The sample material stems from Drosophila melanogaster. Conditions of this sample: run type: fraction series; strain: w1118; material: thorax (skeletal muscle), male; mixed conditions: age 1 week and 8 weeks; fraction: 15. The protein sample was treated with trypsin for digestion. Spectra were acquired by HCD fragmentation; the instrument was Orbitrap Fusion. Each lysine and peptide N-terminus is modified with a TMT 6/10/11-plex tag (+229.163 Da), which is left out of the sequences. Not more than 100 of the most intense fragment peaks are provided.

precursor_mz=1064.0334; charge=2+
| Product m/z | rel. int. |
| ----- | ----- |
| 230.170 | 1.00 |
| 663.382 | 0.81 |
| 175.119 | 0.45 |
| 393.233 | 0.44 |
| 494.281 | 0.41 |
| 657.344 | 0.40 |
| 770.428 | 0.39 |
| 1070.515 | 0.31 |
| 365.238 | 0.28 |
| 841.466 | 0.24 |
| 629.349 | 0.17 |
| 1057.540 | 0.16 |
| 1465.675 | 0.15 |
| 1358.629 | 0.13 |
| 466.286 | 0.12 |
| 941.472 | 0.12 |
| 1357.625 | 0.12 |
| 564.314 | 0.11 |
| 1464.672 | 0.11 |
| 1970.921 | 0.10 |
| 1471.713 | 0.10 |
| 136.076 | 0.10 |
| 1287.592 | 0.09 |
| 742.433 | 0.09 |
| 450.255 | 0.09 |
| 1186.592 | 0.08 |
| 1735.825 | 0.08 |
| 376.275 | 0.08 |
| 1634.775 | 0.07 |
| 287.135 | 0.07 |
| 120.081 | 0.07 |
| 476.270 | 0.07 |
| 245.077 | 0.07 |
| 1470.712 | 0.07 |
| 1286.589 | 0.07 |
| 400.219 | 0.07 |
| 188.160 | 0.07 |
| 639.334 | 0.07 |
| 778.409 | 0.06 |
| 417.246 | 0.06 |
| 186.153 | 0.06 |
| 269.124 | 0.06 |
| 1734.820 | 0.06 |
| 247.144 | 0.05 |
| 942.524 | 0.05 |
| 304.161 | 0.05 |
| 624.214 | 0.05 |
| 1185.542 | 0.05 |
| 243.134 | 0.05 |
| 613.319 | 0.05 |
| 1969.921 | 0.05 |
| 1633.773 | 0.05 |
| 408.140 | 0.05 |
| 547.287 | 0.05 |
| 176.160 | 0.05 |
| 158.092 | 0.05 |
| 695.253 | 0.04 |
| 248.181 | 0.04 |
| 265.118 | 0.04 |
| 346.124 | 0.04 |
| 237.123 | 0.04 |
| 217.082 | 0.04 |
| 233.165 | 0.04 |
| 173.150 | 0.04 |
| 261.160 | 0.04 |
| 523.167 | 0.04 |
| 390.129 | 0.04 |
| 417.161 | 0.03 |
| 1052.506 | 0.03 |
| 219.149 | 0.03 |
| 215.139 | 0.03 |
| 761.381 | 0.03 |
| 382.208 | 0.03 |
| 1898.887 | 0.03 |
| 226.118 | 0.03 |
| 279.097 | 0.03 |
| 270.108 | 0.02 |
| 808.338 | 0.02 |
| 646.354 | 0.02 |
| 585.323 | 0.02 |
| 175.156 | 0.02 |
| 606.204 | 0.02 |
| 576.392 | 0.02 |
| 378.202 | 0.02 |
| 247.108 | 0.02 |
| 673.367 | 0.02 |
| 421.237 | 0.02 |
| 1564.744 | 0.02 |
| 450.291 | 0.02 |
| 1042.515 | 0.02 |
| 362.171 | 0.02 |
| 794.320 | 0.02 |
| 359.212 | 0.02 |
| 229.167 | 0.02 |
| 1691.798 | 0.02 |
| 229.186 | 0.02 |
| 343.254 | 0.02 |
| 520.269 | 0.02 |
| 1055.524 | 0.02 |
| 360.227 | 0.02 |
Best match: YTYLATDEYDVFLER, 0.99
Elemental formula: C96[13C]4H144N19[15N]O31; Monoisotopic mass: 2126.0411 Da; Precursor mass error: +5.2 ppm; Intensity explained: 86%; Bond coverage: 14 of 14; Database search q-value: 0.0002; Organism: Drosophila melanogaster; Order taken from the database: none
Peak annotations: imm. F 120.081; imm. Y 136.076; y1-NH3 158.092; y1 175.119; internal LE-CO 215.139; internal TD 217.082; internal VF-CO 219.149; cleaved tag 230.170; internal FL-CO 233.165; internal TY-CO 237.123; internal LE 243.134; internal DE 245.077; internal TY-H2O 247.108; internal VF 247.144; internal FL 261.160; internal TY 265.118; internal YD 279.097; y2-NH3 287.135; y2 304.161; internal TDE 346.124; internal VFL 360.227; internal DVF 362.171; a1 365.238; internal TYL 378.202; internal DEY-H2O 390.129; b1 393.233; y3-NH3 400.219; internal DEY 408.140; internal ATDE 417.161; y3 417.246; a2 466.286; b2-H2O 476.270; b2 494.281; internal DEYD 523.167; y4-NH3 547.287; y4 564.314; a3 629.349; b3-H2O 639.334; y5-NH3 646.354; b3 657.344; y5 663.382; a4 742.433; y6-NH3 761.381; b4 770.428; y6 778.409; b5 841.466; y7 941.472; y8-H2O 1052.506; b7 1057.540; y8 1070.515; y9 1185.542; b8 1186.592; y10 1286.589; y10 M+1 1287.592; y11 1357.625; y11 M+1 1358.629; b10 1464.672; b10 M+1 1465.675; y12 1470.712; y12 M+1 1471.713; y13 1633.773; y13 M+1 1634.775; y14 1734.820; y14 M+1 1735.825